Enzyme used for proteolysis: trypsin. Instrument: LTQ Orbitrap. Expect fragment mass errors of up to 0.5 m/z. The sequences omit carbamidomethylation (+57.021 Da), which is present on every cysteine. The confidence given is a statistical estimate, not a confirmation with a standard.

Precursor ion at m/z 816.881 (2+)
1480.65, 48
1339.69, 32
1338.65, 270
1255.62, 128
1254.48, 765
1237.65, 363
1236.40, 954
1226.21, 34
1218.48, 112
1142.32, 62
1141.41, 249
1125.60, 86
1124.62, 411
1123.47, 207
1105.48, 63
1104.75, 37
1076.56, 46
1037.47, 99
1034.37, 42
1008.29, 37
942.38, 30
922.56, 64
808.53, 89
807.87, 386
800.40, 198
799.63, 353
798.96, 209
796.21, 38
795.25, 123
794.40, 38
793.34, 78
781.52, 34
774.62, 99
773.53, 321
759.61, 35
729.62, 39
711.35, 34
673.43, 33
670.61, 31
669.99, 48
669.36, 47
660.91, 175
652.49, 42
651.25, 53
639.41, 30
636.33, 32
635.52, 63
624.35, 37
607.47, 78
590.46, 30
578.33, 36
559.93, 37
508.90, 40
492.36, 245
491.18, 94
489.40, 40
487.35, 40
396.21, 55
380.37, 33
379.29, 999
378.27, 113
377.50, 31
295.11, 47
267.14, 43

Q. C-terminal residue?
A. Lysine, i.e. K.

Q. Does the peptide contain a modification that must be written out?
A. Yes, it has a heavy SILAC label on K13.

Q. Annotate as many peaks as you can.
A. 379.29 = y3, 492.36 = y4, 607.47 = y5, 793.34 = y6, 922.56 = y7, 1037.47 = y8, 1124.62 = y9, 1237.65 = y10, 1338.65 = y11, 669.99 = y11++, 295.11 = b2, 396.21 = b3, 711.35 = b6, 1141.41 = b9, 1254.48 = b10, 1480.65 = b12, 660.91 = y11-H2O++, 378.27 = b3-H2O, 491.18 = b4-H2O, 578.33 = b5-H2O, 1123.47 = b9-H2O, 267.14 = a2, 807.87 = precursor-H2O++, 380.37 = y3 isotope, 794.40 = y6 isotope, 1125.60 = y9 isotope, 1142.32 = b9 isotope, 1255.62 = b10 isotope, 1339.69 = y11 isotope

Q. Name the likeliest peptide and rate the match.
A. YMTISDEWDIPEK(+6.02) [99%]